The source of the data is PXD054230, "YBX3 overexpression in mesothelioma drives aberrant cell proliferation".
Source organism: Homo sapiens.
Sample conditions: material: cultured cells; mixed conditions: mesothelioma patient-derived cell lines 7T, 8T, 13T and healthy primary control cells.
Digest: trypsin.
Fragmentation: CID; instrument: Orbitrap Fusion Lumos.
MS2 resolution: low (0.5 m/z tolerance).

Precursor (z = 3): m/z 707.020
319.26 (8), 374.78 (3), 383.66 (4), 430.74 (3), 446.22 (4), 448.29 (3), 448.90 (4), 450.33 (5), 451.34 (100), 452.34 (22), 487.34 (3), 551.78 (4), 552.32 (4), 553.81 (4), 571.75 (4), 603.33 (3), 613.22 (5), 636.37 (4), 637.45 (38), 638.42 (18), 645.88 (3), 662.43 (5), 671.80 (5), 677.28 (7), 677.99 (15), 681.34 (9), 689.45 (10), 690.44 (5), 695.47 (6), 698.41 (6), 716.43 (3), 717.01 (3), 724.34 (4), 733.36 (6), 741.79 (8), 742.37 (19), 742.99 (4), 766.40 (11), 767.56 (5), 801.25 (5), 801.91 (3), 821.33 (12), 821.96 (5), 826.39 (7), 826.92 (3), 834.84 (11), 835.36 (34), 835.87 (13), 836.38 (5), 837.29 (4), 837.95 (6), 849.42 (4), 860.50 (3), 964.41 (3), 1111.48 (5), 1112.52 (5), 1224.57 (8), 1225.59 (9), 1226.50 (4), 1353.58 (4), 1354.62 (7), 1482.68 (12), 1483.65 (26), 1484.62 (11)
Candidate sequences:
* TSSGLGGSTTDFLEEWK(tmtpro) - 0.99
PTMs: a TMTpro tag on K17
Share of listed intensity explained: 49%
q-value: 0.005
Precursor neutral mass: 2118.038 Da
Residues the ladder does not order: T1-L5, G6-T10
Peaks accounted for: 319.26 y2++, 446.22 b5, 448.29 y4++, 451.34 y1, 452.34 y1 M+1, 637.45 y2, 638.42 y2 M+1, 741.79 b15++, 766.40 y3, 767.56 y3 M+1, 835.36 b16++, 849.42 b10, 964.41 b11, 1111.48 b12, 1224.57 b13, 1353.58 b14, 1482.68 b15